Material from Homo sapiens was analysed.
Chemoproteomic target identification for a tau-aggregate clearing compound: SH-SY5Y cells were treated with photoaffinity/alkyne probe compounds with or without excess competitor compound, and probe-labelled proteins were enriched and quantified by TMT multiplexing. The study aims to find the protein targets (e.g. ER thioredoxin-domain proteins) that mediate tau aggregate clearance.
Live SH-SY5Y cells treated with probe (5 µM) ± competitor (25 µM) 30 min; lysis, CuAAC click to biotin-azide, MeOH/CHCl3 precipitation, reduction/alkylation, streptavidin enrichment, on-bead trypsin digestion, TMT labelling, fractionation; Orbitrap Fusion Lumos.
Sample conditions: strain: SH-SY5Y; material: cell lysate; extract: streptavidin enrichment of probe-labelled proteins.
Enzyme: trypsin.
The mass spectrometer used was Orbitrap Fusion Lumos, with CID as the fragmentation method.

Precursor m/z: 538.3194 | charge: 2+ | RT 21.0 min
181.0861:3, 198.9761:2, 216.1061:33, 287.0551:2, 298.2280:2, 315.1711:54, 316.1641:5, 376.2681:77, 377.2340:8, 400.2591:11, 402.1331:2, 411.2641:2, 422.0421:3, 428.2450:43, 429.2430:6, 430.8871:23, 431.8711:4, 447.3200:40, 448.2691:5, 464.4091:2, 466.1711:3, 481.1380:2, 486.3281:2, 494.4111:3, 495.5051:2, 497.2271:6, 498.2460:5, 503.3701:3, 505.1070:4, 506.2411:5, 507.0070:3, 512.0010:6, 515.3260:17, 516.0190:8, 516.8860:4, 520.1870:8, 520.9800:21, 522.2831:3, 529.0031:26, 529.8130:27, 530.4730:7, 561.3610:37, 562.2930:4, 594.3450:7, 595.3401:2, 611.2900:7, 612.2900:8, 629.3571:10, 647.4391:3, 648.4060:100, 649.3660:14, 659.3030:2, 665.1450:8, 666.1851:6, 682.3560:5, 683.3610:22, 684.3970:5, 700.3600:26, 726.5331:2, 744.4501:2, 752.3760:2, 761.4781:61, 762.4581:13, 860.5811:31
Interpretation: SQVISNAK(+229.16) (almost certain)
Elemental formula: C43[13C]4H83N12[15N]O15 | Precursor mass error: +0.6 ppm | Explained intensity: 68% | From protein: Heat shock 70 kDa protein 4 (HSPA4, P34932) | Position in protein: 54-61 | Taxon: Homo sapiens | Residues the ladder does not order: S1-Q2
Interpreted peaks: 376.2681: y1 +K(+229.16) | 447.3200: y2 +A | 561.3610: y3 +N | 648.4060: y4 +S | 761.4781: y5 +I | 860.5811: y6 +V | 216.1061: b2 +SQ | 315.1711: b3 +V | 428.2450: b4 +I | 700.3600: b7 +SNA | 744.4501: y5-NH3 | 498.2460: b5-NH3 | 612.2900: b6-NH3 | 682.3560: b7-H2O | 683.3610: b7-NH3 | 400.2591: a4 | 529.8130: precursor-NH3^2 | 429.2430: b4 isotope